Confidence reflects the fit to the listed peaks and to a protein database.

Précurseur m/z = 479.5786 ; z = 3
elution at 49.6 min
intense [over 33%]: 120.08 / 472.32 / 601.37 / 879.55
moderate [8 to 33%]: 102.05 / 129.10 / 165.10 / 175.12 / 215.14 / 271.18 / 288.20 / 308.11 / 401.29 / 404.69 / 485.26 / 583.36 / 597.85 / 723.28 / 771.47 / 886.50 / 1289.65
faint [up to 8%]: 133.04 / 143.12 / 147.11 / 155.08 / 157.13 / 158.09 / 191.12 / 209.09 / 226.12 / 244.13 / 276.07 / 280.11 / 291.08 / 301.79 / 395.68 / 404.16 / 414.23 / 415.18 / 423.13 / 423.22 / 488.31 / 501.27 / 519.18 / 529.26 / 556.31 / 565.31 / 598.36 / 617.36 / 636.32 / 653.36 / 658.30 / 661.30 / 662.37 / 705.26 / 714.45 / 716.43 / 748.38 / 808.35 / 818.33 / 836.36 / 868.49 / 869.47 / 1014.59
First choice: FC(cam)DKN(deam)GLEAIIR, probability 0.99
Modifications: carbamidomethylation on C2 and deamidation on N5
Error: +0.7 ppm
Share of listed intensity explained: 67%
Backbone bonds with an ion: 11 of 11
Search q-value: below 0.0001
Source protein: Serine/threonine-protein phosphatase (SMACR_04499, A0A8S9A1T8)
Location: 395-406
Protein's organism: Sordaria macrospora
Neutral mass: 1435.714 Da
Order not fixed by the main ion series: none
Interpreted peaks: 175.12 (y1), 288.20 (y2), 401.29 (y3), 472.32 (y4), 601.37 (y5), 714.45 (y6), 771.47 (y7), 886.50 (y8), 1014.59 (y9), 565.31 (y10^2), 1289.65 (y11), 308.11 (b2), 423.13 (b3), 723.28 (b6), 836.36 (b7), 158.09 (y1-NH3), 271.18 (y2-NH3), 583.36 (y5-H2O), 868.49 (y8-H2O), 869.47 (y8-NH3), 556.31 (y10-H2O^2), 636.32 (y11-H2O^2), 705.26 (b6-H2O), 280.11 (a2), 244.13 (int DK), 276.07 (int C(cam)D), 404.16 (int C(cam)DK), 414.23 (int KN(deam)GL), 415.18 (int N(deam)GLE), 519.18 (int C(cam)DKN(deam)), 102.05 (imm E), 120.08 (imm F), 133.04 (imm C(cam))

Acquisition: The sample originates from Sordaria macrospora. Experimental condition: strain: R19027 (wild type); genotype: wild type; genome: PRJNA391581; material: mycelium; time: 7 days; medium: BMM liquid medium; method: trypsin digestion, pH 8. Peptides were produced with trypsin as the protease.